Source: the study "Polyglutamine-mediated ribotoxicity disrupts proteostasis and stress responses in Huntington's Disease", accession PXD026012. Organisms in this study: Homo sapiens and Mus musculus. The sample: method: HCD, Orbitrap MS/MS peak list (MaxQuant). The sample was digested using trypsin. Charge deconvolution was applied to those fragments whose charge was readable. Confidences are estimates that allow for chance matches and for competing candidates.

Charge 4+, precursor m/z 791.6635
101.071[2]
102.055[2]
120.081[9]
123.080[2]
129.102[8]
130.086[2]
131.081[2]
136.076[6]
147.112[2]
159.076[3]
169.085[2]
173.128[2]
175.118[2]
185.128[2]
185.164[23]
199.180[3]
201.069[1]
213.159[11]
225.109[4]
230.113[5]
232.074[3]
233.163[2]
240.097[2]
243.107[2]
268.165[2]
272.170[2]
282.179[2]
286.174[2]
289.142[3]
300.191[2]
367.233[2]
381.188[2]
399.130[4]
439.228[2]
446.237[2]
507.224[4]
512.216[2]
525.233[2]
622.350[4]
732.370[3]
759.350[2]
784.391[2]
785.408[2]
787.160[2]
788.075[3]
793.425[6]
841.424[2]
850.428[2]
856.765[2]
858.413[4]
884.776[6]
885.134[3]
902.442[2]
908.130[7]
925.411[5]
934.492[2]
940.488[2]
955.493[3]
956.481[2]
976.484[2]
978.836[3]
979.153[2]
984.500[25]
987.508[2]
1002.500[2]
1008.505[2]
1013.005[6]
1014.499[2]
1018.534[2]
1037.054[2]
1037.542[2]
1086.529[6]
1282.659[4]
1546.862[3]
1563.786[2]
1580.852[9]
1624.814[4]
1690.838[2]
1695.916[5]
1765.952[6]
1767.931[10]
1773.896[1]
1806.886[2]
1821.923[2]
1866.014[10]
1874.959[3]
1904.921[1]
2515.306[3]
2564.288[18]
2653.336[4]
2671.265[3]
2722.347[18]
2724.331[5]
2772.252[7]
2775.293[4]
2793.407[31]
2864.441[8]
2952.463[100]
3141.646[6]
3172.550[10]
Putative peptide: unidentified
Precursor neutral mass: 3162.625 Da